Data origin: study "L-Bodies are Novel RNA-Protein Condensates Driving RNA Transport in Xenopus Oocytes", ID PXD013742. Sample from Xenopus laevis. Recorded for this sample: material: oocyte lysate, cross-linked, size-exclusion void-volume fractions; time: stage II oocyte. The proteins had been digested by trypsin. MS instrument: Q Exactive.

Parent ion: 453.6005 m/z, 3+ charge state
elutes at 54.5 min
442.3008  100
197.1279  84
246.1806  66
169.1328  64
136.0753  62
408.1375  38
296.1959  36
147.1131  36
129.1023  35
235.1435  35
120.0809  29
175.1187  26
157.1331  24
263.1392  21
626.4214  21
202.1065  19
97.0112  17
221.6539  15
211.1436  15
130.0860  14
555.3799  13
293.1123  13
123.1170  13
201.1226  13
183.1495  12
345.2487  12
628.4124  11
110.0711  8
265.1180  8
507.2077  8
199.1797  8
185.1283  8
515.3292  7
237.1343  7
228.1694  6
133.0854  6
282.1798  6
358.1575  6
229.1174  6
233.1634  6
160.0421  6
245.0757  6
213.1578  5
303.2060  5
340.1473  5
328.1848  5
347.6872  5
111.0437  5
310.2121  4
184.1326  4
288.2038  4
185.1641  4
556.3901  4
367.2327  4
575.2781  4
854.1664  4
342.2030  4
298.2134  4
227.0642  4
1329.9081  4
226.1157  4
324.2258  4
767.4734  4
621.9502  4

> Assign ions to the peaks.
[(129.1023, "y1-H2O+"), (130.0860, "y1-NH3+"), (136.0753, "Y immonium"), (147.1131, "y1+"), (221.6539, "y4++"), (228.1694, "y2-H2O+"), (235.1435, "a2+"), (246.1806, "y2+"), (263.1392, "b2+"), (282.1798, "internal-AIP"), (296.1959, "internal-PVV"), (298.2134, "internal-LLA"), (310.2121, "internal-IPV"), (340.1473, "internal-EDL-H2O"), (342.2030, "internal-DLL"), (345.2487, "y3+"), (358.1575, "internal-EDL"), (408.1375, "internal-YED"), (442.3008, "y4+"), (507.2077, "b4+"), (555.3799, "y5+"), (626.4214, "y6+")]

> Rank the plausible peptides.
VYEDLLAIPVVK, 0.99

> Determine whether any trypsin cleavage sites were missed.
Missed cleavages: none.

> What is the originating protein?
Bifunctional glutamate/proline--tRNA ligase (eprs1.L, A0A8J1KP01), residues 1465 to 1476.

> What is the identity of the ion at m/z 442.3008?
That's y4+ at m/z 442.3008, in other words the last 4 residues (PVVK), charge 1+.

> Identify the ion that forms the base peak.
m/z 442.3008 is assigned as y4+, that is, the last 4 residues (PVVK), charge 1+.